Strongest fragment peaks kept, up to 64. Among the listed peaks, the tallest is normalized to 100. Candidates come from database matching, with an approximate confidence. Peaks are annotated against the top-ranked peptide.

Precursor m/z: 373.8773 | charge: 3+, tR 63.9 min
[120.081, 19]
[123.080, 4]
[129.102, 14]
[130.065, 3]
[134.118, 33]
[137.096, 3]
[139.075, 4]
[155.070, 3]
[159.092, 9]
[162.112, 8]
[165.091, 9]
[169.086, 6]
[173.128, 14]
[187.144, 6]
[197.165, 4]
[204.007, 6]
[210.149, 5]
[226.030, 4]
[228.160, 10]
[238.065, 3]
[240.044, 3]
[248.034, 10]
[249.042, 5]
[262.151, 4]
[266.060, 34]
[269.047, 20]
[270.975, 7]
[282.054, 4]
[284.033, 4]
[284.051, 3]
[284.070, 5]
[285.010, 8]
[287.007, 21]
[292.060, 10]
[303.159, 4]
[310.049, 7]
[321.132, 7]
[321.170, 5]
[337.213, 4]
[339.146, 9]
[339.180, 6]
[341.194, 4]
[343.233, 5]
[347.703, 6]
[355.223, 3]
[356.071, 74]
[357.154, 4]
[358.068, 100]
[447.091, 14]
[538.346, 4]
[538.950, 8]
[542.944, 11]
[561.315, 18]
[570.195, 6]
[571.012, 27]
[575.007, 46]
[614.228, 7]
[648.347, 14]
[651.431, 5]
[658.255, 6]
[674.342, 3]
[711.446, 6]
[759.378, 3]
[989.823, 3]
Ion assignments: 561.315 -> y4, 648.347 -> y5, 343.233 -> b3, 759.378 -> y6-H2O, 159.092 -> imm. W
Top candidate: KTLESWRSL
ID confidence: high, 90%
Mods: none; Backbone bonds with an ion: 3 of 8; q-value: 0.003; Protein: Frizzled-8 (FZD8, Q9H461); Position in protein: 608-616; Taxon: Homo sapiens; Neutral mass: 1118.610 Da; Order not fixed by the main ion series: K1-L3, W6-L9

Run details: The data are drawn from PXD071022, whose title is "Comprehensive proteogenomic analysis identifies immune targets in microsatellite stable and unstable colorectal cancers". The material is from Homo sapiens. Recorded for this sample: material: primary tumor tissue (colon); clinical group: gastrointestinal stromal tumor; extract: HLA class I peptides (W6/32 immunoprecipitation). The analysis was done without digesting the sample with a protease. Spectra were acquired on Orbitrap Ascend.